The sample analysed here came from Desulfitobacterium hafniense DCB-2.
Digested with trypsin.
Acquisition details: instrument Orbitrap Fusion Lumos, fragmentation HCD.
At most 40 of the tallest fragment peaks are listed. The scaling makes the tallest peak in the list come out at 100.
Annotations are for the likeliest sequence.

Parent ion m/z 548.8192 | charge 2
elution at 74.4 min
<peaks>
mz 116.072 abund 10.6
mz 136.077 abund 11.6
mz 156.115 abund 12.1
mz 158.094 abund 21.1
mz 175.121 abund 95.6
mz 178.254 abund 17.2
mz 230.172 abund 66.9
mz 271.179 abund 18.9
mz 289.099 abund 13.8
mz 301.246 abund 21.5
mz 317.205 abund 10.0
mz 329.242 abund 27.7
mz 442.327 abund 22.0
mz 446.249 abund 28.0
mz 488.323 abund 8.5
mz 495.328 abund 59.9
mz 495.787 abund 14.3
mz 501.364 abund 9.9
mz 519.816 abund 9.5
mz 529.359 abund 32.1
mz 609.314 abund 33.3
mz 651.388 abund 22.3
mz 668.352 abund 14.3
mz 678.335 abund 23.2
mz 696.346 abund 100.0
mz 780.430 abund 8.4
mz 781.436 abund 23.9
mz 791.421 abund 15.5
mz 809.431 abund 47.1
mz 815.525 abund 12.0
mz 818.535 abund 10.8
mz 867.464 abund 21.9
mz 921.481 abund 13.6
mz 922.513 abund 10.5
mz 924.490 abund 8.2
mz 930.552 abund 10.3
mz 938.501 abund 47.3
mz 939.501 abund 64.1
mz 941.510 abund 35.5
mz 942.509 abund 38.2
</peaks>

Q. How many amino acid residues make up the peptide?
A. The peptide is 7 residues long.

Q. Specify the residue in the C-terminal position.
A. R, that is, arginine.

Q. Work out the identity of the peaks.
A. 175.12 = y1 +R, 488.32 = y4 +SLL, 651.39 = y5 +Y, 780.43 = y6 +E, 317.21 = b1 +[+229.1629]-S, 446.25 = b2 +E, 609.31 = b3 +Y, 696.35 = b4 +S, 809.43 = b5 +L, 922.51 = b6 +L, 158.09 = y1-NH3, 271.18 = y2-NH3, 678.34 = b4-H2O, 791.42 = b5-H2O, 668.35 = a4, 781.44 = a5, 136.08 = Y immonium, 230.17 = cleaved tag

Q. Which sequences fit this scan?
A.
1) [+229.1629]-SEYSLLR - 0.99

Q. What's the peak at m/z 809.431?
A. The peak at m/z 809.431 is the ion b5, which here means the first 5 residues (SEYSL), charge 1+.

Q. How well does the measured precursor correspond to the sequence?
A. Calc. m/z 548.8136, error +10.1 ppm.

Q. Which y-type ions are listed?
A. y1, y4, y5 and y6.

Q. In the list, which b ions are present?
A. b1, b2, b3, b4, b5 and b6.